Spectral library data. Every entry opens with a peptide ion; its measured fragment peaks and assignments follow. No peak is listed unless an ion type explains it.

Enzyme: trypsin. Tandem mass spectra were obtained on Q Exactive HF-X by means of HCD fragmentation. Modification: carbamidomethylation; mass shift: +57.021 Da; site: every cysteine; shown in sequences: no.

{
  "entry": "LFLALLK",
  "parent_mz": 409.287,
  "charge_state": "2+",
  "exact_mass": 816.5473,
  "masses": [120.08, 129.10, 130.09, 147.11, 157.14, 185.13, 233.17, 242.19, 260.20, 261.16, 298.22, 332.20, 373.29, 374.25, 411.30, 444.32, 557.41, 704.48],
  "heights": [68, 12, 7, 15, 3, 11, 100, 4, 27, 29, 33, 13, 13, 2, 5, 28, 92, 48],
  "ion": ["imm F", "y1-H2O", "y1-NH3", "y1", "LA-CO internal", "LA internal", "a2", "y2-H2O", "y2", "b2", "LAL internal", "FLA internal", "y3", "b3", "LALL internal", "y4", "y5", "y6"]
}
ID confidence: 99%

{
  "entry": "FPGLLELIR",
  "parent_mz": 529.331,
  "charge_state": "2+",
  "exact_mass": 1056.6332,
  "masses": [120.08, 127.09, 155.08, 175.12, 217.14, 243.14, 245.13, 268.17, 288.21, 302.15, 381.25, 401.29, 455.80, 623.38, 643.42, 756.51, 813.53, 910.58],
  "heights": [41, 4, 19, 10, 20, 3, 9, 13, 3, 9, 5, 9, 100, 3, 35, 14, 73, 17],
  "ion": ["imm F", "PG-CO internal", "PG internal", "y1", "a2", "LE internal", "b2", "PGL internal", "y2", "b3", "PGLL internal", "y3", "y8++", "PGLLEL internal", "y5", "y6", "y7", "y8"]
}
ID confidence: 99%

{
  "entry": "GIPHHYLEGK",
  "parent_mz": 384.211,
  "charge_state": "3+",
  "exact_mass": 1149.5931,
  "masses": [102.06, 110.07, 129.10, 130.09, 136.08, 143.12, 147.11, 171.12, 186.13, 204.14, 207.13, 235.12, 275.13, 301.13, 315.17, 327.51, 333.18, 372.18, 373.70, 442.23, 446.27, 490.76, 535.25, 543.26, 609.33, 746.39],
  "heights": [3, 24, 16, 5, 8, 100, 8, 9, 5, 23, 7, 38, 5, 6, 7, 15, 6, 9, 5, 24, 9, 17, 3, 6, 11, 23],
  "ion": ["imm E", "imm H", "y1-H2O", "y1-NH3", "imm Y", "a2", "y1", "b2", "y2-H2O", "y2", "PH-CO internal", "PH internal", "HH internal", "HY internal", "y3-H2O", "y8+++", "y3", "PHH internal", "y6++", "y7++", "y4", "y8++", "PHHY internal", "HYLE internal", "y5", "y6"]
}
ID confidence: 99%

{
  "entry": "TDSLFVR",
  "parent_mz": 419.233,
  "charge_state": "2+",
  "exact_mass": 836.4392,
  "masses": [120.08, 158.09, 173.13, 175.12, 189.09, 201.13, 217.08, 257.16, 274.19, 286.11, 304.12, 404.24, 421.26, 534.35, 621.38, 718.40, 736.41],
  "heights": [37, 6, 11, 61, 38, 6, 44, 6, 12, 14, 8, 8, 54, 22, 100, 8, 30],
  "ion": ["imm F", "y1-NH3", "SL-CO internal", "y1", "a2", "SL internal", "b2", "y2-NH3", "y2", "b3-H2O", "b3", "y3-NH3", "y3", "y4", "y5", "y6-H2O", "y6"]
}
ID confidence: 99%